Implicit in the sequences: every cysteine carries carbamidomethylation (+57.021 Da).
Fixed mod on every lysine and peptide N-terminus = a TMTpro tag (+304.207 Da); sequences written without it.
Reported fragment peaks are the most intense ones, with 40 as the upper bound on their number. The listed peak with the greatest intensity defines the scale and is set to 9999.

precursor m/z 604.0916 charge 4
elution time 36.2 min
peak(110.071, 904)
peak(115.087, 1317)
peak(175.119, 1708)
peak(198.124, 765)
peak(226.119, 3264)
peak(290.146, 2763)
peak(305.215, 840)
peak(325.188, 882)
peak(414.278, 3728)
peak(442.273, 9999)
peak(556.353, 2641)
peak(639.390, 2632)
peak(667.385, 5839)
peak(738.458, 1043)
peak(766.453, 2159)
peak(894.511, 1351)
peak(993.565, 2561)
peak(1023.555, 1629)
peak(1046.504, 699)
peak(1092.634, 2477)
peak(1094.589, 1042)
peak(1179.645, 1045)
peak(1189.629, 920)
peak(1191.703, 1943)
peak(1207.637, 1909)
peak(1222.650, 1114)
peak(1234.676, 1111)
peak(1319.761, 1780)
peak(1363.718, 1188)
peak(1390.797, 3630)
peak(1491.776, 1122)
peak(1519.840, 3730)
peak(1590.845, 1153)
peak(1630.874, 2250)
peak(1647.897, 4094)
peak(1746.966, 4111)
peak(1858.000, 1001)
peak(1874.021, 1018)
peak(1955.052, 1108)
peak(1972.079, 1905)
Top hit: HPQVQEAQVVGVKDDR
Confidence in the match: 99%
Competing matches: none in contention
Chemical formula: C92[13C]14H175N27[15N]4O32; Monoisotopic mass: 2412.3371 Da; Error: +0.1 ppm; Explained intensity: 84%; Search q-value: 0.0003; Precursor neutral mass: 2412.337 Da
Annotated peaks: 110.071 -> imm H | 175.119 -> y1 | 198.124 -> PQ-CO internal | 226.119 -> PQ internal | 290.146 -> y2 | 305.215 -> cleaved tag | 325.188 -> b3-H2O^2 | 414.278 -> a1 | 442.273 -> b1 | 639.390 -> a3 | 667.385 -> b3 | 738.458 -> a4 | 766.453 -> b4 | 894.511 -> b5 | 993.565 -> y6 | 1023.555 -> b6 | 1092.634 -> y7 | 1094.589 -> b7 | 1191.703 -> y8 | 1222.650 -> b8 | 1319.761 -> y9 | 1390.797 -> y10 | 1519.840 -> y11 | 1630.874 -> y12-NH3 | 1647.897 -> y12 | 1746.966 -> y13 | 1858.000 -> y14-NH3 | 1955.052 -> y15-NH3 | 1972.079 -> y15

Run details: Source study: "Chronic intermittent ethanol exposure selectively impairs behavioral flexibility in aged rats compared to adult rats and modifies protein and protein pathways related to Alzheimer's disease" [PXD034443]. Sample species: Rattus norvegicus. The sample: material: hippocampus; time: young adult (8 weeks old at start); tmt mix: ethanol gavage and water gavage rats; fraction: 20. The peptides come from proteins digested with trypsin. Recorded on Q Exactive HF.